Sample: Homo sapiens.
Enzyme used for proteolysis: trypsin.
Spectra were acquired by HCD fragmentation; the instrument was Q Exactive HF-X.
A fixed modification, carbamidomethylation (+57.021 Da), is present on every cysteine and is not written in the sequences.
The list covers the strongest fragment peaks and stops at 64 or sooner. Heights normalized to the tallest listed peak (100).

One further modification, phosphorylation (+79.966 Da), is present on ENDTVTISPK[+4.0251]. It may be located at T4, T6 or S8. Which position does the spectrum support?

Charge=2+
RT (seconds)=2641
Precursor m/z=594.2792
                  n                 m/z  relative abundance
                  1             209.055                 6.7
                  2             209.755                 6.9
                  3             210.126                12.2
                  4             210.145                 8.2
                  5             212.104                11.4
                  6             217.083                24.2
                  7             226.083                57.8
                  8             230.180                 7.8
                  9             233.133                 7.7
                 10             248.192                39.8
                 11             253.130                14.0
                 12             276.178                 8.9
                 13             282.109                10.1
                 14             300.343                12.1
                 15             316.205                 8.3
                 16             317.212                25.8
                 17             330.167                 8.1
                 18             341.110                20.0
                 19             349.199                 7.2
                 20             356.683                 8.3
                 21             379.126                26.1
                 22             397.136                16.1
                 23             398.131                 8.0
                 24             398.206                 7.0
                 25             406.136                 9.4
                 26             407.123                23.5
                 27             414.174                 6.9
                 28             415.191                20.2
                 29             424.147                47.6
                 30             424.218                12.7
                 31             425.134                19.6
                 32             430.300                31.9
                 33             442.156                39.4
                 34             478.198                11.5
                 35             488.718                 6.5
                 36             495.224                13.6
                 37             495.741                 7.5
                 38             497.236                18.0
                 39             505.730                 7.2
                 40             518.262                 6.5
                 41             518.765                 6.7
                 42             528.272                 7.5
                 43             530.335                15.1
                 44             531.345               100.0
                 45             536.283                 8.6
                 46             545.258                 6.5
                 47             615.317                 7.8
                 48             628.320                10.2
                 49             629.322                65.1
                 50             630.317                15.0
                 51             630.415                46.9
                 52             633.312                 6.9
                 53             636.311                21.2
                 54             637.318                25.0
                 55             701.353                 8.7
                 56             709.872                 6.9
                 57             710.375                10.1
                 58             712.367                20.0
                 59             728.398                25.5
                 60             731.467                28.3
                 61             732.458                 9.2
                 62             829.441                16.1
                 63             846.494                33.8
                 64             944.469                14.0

Position of the modification: S8. Written out: ENDTVTIS[+79.9663]PK[+4.0251]. It is S8, and not T6, that fits y3 at 415.191 and y4 at 528.272. The assignment to S8 agrees with y3 at 415.191, y5 at 629.322 and y6 at 728.398, while the assignment to T4 does not.

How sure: 99%
Fragment matches: y2 +PK[+4.0251] = 248.192, y3 +S[+79.9663] = 415.191, y4 +I = 528.272, y5 +T = 629.322, y6 +V = 728.398, y7 +T = 829.441, y8 +D = 944.469, y2-H2O = 230.180, y3-H3PO4 = 317.212, y4-H3PO4 = 430.300, y5-H3PO4 = 531.345, y6-H3PO4 = 630.415, y6-H2O = 710.375, y7-H3PO4 = 731.467, y8-H3PO4 = 846.494, b2-H2O = 226.083, b3-H2O = 341.110, b4-H2O = 442.156, internal DT = 217.083